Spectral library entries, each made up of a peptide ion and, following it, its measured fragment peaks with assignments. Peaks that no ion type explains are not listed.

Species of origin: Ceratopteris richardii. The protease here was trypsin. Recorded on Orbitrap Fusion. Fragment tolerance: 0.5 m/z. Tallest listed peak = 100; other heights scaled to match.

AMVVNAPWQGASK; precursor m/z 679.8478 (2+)
302.2 13.49 = b3
362.2 10.93 = y4
401.3 6.90 = b4
487.3 9.81 = a5
490.2 8.59 = y5
498.2 15.94 = b5-NH3
578.9 12.06 = y11 2+
586.3 31.79 = b6
670.6 33.37 = precursor-H2O 2+
773.3 100.00 = y7
774.3 35.38 = y7 13C
844.4 36.55 = y8
845.3 13.49 = y8 13C
869.4 6.85 = b8
958.4 69.87 = y9
959.5 42.14 = y9 13C
997.6 10.08 = b9
1057.4 30.96 = y10
1058.4 18.24 = y10 13C
1156.5 9.23 = y11
1195.4 6.48 = b12-NH3
Assignment confidence: 99%

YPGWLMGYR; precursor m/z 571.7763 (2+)
233.2 5.62 = a2
261.2 5.97 = b2
318.1 6.38 = b3
395.1 11.82 = y3
490.3 100.00 = y8 2+
504.1 15.86 = b4
505.2 3.12 = b4 13C
526.3 26.10 = y4
527.3 8.27 = y4 13C
617.3 12.24 = b5
618.3 2.48 = b5 13C
639.3 45.68 = y5
640.4 9.80 = y5 13C
825.4 12.57 = y6
826.4 5.94 = y6 13C
882.4 55.66 = y7
883.4 26.93 = y7 13C
979.5 11.77 = y8
980.6 5.04 = y8 13C
Assignment confidence: 99%

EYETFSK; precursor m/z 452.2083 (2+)
147.2 4.12 = y1
234.2 26.49 = y2
275.2 21.68 = b2-H2O
381.2 43.75 = y3
382.2 8.13 = y3 13C
404.1 29.92 = b3-H2O
422.2 10.97 = b3
443.3 100.00 = precursor-H2O 2+
482.2 59.29 = y4
483.2 18.87 = y4 13C
505.2 32.52 = b4-H2O
506.2 7.37 = b4-H2O 13C
593.3 3.30 = y5-H2O
594.3 53.14 = y5-NH3
595.3 3.03 = y5-NH3 13C
611.2 17.50 = y5
612.2 5.94 = y5 13C
652.2 11.34 = b5-H2O
653.1 4.28 = b5-H2O 13C
739.3 5.11 = b6-H2O
740.2 2.82 = b6-H2O 13C
757.3 6.89 = b6
Assignment confidence: 99%

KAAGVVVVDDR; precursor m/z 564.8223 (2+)
175.1 16.48 = y1
290.2 83.92 = y2
427.2 30.35 = b5
428.3 11.96 = b5 13C
504.3 17.93 = y4
526.2 12.81 = b6
556.0 100.00 = precursor-H2O 2+
603.3 20.35 = y5
625.2 13.11 = b7
702.3 63.05 = y6
703.2 29.97 = y6 13C
839.4 93.18 = b9
840.5 62.86 = b9 13C
858.5 18.33 = y8
929.4 20.42 = y9
954.4 19.76 = b10
1000.6 32.88 = y10
Assignment confidence: 99%

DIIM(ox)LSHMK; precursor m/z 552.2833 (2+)
201.2 11.49 = a2
229.1 8.11 = b2
438.4 37.99 = y7 2+
489.2 5.84 = b4
502.3 7.45 = y4
542.8 100.00 = precursor-H2O 2+
615.3 9.20 = y5
762.3 21.81 = y6
763.3 7.62 = y6 13C
826.4 3.82 = b7
875.4 35.62 = y7
Assignment confidence: 98%